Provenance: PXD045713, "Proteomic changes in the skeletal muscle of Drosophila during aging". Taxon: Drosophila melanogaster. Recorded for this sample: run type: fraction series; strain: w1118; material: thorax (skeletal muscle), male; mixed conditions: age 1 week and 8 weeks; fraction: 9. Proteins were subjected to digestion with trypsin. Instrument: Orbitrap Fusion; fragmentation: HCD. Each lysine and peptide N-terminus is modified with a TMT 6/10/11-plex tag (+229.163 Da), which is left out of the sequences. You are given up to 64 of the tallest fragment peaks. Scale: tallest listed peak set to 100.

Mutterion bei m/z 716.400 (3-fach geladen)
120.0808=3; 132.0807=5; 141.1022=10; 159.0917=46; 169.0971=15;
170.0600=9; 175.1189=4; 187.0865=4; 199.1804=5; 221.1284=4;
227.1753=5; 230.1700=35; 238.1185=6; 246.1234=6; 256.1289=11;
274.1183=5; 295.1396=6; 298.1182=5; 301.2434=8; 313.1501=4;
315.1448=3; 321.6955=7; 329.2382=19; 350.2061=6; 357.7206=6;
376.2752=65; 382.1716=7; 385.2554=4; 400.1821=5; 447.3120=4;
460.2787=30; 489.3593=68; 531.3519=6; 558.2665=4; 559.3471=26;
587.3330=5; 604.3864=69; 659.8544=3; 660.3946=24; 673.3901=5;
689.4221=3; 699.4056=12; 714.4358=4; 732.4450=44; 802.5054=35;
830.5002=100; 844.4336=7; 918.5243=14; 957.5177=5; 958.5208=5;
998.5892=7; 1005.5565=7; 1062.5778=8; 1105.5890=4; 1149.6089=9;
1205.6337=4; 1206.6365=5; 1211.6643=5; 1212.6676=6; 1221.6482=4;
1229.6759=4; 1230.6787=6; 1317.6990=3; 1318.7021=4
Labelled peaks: 376.28 is y1, 489.36 is y2, 604.39 is y3, 732.45 is y4, 918.52 is y5, 1005.56 is y6, 1062.58 is y7, 1149.61 is y8, 1317.70 is y10, 329.24 is b1, 460.28 is b2, 559.35 is b3, 660.39 is b4, 830.50 is b6, 998.59 is b8, 1229.68 is b11, 714.44 is y4-H2O, 357.72 is y4-H2O^2, 699.41 is b5-H2O, 1211.66 is b11-H2O, 301.24 is a1, 531.35 is a3, 802.51 is a6, 141.10 is PA-CO internal, 169.10 is PA internal, 238.12 is PAS-H2O internal, 246.12 is SW-CO internal, 256.13 is PAS internal, 274.12 is SW internal, 313.15 is PASG internal, 315.14 is WQ internal, 400.18 is PASGS internal, 159.09 is imm(W), 230.17 is whole tag, 1212.67 is b11-H2O 13C, 1230.68 is b11 13C, 1318.70 is y10 13C
Candidate sequences: {"VMVTGLPASGSWQDLK": "99%"}
Chemical formula: C91[13C]8H161N21[15N]2O27S
Theoretical neutral mass: 2146.1862 Da
Share of listed intensity explained: 85%
Backbone bonds with an ion: 13 of 15
From protein: LD40489p (SF2, Q9V3W7)
Precursor neutral mass: 2146.178 Da
Order taken from the database: G5-L6, P7-A8